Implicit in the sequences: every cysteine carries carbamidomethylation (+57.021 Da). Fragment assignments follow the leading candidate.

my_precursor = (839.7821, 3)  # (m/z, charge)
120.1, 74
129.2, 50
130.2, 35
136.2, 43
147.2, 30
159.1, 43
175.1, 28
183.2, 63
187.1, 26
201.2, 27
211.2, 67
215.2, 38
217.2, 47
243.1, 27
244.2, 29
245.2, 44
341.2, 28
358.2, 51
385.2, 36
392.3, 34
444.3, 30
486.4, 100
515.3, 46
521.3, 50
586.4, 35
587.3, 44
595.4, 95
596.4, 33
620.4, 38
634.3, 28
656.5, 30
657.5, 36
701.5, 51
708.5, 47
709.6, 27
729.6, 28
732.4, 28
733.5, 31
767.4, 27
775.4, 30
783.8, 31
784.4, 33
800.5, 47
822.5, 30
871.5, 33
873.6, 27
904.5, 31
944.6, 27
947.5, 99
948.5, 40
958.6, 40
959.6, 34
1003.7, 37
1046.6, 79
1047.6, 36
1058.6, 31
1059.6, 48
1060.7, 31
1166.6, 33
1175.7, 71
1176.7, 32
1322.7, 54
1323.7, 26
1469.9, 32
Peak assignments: no assignments
ID: no peptide assigned
Measured neutral mass: 2516.324 Da

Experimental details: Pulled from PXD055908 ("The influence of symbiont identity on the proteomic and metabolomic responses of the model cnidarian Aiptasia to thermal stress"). The analysed material came from Exaiptasia diaphana. Sample conditions: material: host tissue fraction (symbionts removed). Enzymatic digestion was performed using trypsin. Recorded with HCD fragmentation (instrument: Orbitrap Fusion Lumos). Fragments were measured at unit resolution, so match them within 0.5 m/z.